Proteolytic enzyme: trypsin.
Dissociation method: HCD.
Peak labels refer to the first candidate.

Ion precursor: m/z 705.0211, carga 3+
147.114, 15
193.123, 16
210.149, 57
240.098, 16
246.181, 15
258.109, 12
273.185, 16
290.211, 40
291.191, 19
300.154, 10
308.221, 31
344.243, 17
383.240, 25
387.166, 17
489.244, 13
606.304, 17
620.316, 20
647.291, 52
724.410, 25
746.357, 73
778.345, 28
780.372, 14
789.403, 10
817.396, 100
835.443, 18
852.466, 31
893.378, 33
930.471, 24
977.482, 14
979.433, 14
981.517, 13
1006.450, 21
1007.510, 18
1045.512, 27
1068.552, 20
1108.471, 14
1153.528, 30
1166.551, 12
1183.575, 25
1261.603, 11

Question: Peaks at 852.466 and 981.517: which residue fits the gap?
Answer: Taking the difference yields 129.051, in agreement with glutamate (E), residue mass 129.043.

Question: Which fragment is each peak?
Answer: 147.114 y1 +K, 246.181 y2 +V, 383.240 y3 +H, 724.410 y6 +NNI, 852.466 y7 +Q, 981.517 y8 +E, 1068.552 y9 +S, 1183.575 y10 +D, 647.291 b5, 746.357 b6 +V, 817.396 b7 +A, 930.471 b8 +L, 1045.512 b9 +D, 1261.603 b11 +SE, 835.443 y7-NH3, 1166.551 y10-NH3, 789.403 a7, 240.098 int EQ-H2O, 258.109 int EQ, 300.154 int ALD

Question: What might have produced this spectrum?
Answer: [Carbamyl]-DNRFAVALDSEQNNIHVK
Probability correct: 0.99

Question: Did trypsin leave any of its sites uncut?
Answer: Number missed: 1, directly after R3.

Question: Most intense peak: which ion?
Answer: For m/z 817.396, the assignment is b7: the first 7 residues (DNRFAVA), charge 1+.